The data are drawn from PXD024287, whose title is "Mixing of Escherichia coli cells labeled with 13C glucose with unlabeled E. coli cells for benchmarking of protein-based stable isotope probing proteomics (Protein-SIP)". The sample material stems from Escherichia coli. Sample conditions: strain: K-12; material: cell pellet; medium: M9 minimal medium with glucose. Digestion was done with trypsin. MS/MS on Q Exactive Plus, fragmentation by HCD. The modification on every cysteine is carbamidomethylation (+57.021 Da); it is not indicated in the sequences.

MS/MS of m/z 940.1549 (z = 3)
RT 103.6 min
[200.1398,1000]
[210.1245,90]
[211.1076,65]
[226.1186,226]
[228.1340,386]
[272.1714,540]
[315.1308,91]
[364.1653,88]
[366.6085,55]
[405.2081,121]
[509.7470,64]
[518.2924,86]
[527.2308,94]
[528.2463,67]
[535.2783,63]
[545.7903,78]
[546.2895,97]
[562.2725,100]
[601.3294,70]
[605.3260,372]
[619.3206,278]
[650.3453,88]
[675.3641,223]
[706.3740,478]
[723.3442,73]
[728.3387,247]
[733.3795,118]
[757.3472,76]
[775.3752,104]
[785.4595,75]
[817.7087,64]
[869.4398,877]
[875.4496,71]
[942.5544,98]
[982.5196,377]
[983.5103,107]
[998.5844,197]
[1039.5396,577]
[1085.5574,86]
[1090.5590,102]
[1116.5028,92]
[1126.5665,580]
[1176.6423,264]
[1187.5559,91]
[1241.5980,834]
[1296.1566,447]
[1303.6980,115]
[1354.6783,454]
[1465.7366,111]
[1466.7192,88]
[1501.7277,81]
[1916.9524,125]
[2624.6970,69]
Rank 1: QVPQAQHISLTNFLDSGLYTSLTER [99%]
Precursor mass error: +4.7 ppm; Bonds covered: 12 of 24; Protein match: PTS system mannitol-specific EIICBA component (mtlA, P00550); Taxon: Escherichia coli; Neutral mass: 2817.443 Da; Order taken from the database: Q1-V2, P3-I8, S9-F13, T23-R25
Assigned peaks: 200.14 = a2, 869.44 = y7, 1241.60 = y11, 1126.57 = y10, 1039.54 = y9, 706.37 = y6, 1354.68 = y12, 1296.16 = y23²⁺, 228.13 = b2, 982.52 = y8, 605.33 = y5, 226.12 = PQ internal, 1916.95 = y17, 405.21 = y3, 562.27 = PQAQH internal, 210.12 = b2-H2O, 650.35 = b12-H2O²⁺, 518.29 = y4, 211.11 = b2-NH3